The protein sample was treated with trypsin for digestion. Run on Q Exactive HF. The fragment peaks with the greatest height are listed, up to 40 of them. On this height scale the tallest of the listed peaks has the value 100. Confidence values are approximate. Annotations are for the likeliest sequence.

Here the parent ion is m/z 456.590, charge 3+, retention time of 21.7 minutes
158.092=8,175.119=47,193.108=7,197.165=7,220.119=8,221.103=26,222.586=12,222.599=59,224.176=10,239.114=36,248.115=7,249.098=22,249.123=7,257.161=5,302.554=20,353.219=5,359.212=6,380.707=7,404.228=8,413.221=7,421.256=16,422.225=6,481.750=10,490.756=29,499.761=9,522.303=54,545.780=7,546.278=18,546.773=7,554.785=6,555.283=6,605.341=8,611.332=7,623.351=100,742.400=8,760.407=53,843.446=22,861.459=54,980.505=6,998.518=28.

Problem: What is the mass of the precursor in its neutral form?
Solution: That works out to 1366.748 Da: (m/z − 1.00728) × 3.

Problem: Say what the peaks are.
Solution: 158.09 y1-NH3; 175.12 y1; 221.10 internal-HT-H2O; 224.18 b2-H2O; 239.11 internal-HT; 249.12 internal-TF; 257.16 y2-NH3; 353.22 b3-NH3; 380.71 y6²⁺; 404.23 y3-NH3; 421.26 y3; 422.23 y7-H2O²⁺; 490.76 y8-H2O²⁺; 499.76 y8²⁺; 522.30 y4; 554.79 y9-H2O²⁺; 555.28 y9-NH3²⁺; 605.34 y5-H2O; 611.33 y10-H2O²⁺; 623.35 y5; 742.40 y6-H2O; 760.41 y6; 843.45 y7-H2O; 861.46 y7; 980.51 y8-H2O; 998.52 y8

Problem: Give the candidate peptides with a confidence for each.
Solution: KLQHTHTTFVR - firm, 99%

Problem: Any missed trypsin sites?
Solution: 1 (after K1).

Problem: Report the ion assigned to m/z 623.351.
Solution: m/z 623.351 = y5; the last 5 residues (TTFVR), charge 1+.

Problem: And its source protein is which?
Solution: Prenylcysteine oxidase (KK1_030922, A0A151RY30), residues 340 to 350.

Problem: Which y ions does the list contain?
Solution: y1, y3, y4, y5, y6, y7 and y8.